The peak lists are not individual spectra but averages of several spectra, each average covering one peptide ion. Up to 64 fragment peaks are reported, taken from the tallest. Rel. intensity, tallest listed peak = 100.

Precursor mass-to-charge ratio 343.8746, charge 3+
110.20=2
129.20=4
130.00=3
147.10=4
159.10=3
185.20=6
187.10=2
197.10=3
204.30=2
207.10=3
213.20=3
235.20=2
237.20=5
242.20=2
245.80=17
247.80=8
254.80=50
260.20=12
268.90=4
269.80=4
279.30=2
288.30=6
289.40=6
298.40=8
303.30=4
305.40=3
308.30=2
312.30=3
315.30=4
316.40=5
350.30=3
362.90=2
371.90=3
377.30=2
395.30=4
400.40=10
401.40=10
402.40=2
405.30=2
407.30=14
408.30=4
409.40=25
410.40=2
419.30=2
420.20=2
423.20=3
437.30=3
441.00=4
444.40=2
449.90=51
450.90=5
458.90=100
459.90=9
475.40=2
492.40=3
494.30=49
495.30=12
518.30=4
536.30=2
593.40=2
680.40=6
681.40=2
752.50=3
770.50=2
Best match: LVHSVSFLK, 99%
Modifications: none
Formula: C49H80N12O12
Monoisotopic mass: 1028.6019 Da
Bond coverage: 8 of 8
Organism: Escherichia coli
What each peak is: 110.20 (immonium H), 147.10 (y1), 185.20 (a2), 213.20 (b2), 260.20 (y2), 350.30 (b3), 400.40 (y7-H2O++), 407.30 (y3), 408.30 (y3 isotope), 409.40 (y7++), 437.30 (b4), 449.90 (y8-H2O++), 458.90 (y8++), 494.30 (y4), 495.30 (y4 isotope), 536.30 (b5), 593.40 (y5), 680.40 (y6), 681.40 (y6 isotope), 770.50 (b7)

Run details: The sample material stems from Escherichia coli. MS/MS fragmentation: CID. The fragment scans are low resolution (about ±0.5 m/z).